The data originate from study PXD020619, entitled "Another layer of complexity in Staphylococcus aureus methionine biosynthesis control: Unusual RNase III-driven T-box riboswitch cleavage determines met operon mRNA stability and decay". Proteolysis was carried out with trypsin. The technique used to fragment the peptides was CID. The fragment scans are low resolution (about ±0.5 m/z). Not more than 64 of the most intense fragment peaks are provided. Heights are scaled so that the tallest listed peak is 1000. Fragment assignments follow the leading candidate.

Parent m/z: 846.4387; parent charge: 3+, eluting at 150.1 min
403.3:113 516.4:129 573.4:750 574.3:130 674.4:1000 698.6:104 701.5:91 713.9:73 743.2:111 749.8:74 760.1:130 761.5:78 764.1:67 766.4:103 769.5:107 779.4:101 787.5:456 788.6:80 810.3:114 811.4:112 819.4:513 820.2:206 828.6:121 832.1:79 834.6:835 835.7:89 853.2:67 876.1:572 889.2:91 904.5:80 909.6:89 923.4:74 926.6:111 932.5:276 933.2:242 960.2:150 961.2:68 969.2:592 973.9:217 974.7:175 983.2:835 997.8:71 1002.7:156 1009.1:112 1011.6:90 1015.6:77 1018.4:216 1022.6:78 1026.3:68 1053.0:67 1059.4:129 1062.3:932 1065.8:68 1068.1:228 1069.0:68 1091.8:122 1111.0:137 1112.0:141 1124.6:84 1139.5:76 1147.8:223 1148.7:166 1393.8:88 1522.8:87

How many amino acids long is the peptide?
The peptide has 21 residues.

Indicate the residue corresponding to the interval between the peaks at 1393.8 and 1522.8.
The peaks are 129.0 apart, matching glutamate (E) with residue mass 129.0.

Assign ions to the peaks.
403.3 y3 | 516.4 y4 | 573.4 y5 | 674.4 y6 | 787.5 y7 | 1015.6 y9 | 701.5 y12^2 | 889.2 y15^2 | 1018.4 y17^2 | 1091.8 y18^2 | 761.5 b6 | 1393.8 b11 | 1522.8 b12 | 819.4 b13^2 | 876.1 b14^2 | 932.5 b15^2 | 983.2 b16^2 | 1011.6 b17^2 | 1068.1 b18^2 | 1124.6 b19^2 | 769.5 y7-18 | 997.8 y9-18 | 749.8 y13-18^2 | 1009.1 y17-18^2 | 923.4 b15-18^2 | 1002.7 b17-18^2 | 1059.4 b18-18^2 | 574.3 y5 isotope | 788.6 y7 isotope

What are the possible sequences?
EILFEEFIDKEEDILTGIIDR (firm)

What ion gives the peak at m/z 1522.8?
That's b12 at m/z 1522.8, in other words the first 12 residues (EILFEEFIDKEE), charge 1+.

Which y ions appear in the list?
y3, y4, y5, y6, y7, y9, y12, y15, y17 and y18.

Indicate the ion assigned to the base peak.
At m/z 674.4 the ion is y6, which denotes the last 6 residues (TGIIDR), charge 1+.

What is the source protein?
Transcription termination/antitermination protein NusA (nusA, A0A0H3K8E2), residues 125 to 145.